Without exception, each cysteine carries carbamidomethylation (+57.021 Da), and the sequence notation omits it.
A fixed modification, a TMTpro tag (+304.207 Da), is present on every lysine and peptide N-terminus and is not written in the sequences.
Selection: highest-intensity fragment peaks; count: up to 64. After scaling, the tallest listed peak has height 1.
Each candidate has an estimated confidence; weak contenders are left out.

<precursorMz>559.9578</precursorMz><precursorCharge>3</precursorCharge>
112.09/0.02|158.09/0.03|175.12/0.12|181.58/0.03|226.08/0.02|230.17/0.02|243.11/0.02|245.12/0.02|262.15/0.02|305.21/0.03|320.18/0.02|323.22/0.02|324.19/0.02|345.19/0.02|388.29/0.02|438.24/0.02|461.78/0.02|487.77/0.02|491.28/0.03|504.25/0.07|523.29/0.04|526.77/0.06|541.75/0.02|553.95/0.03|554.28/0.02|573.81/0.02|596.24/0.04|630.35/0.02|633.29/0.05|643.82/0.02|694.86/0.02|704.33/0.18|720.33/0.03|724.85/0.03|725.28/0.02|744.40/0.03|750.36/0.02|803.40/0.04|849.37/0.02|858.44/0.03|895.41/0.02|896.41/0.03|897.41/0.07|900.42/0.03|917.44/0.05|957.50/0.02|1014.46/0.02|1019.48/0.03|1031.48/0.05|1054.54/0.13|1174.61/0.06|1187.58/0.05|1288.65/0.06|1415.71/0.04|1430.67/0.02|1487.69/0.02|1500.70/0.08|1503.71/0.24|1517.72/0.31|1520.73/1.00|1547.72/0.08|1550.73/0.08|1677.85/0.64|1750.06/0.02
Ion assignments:
  175.12 y1
  262.15 y2
  504.25 y4
  633.29 y5
  704.33 y6
  803.40 y7
  917.44 y8
  1031.48 y9
  1187.58 y10
  491.28 b2
  324.19 b3++
  438.24 b5++
  487.77 b6++
  523.29 b7++
  1174.61 b8
  1288.65 b9
  158.09 y1-NH3
  245.12 y2-NH3
  900.42 y8-NH3
  1014.46 y9-NH3
  630.35 b3-NH3
  744.40 b4-NH3
  858.44 b5-NH3
  957.50 b6-NH3
  553.95 p-H2O+++
  554.28 p-NH3+++
  1677.85 p
  112.09 imm(R-NH3)
  305.21 whole tag
Shortlist: {"GERNNVAENQSR": 0.99}
Modified residues: only the fixed ones
Bonds covered: 10 of 11
Protein: Peptidyl-prolyl cis-trans isomerase FKBP4 (Fkbp4, P30416)
Taxon: Mus musculus
Order taken from the database: G1-E2

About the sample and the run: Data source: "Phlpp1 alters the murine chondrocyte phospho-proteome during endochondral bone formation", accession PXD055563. Sample organism: Mus musculus. The digesting enzyme was trypsin. Run on Orbitrap Fusion Lumos.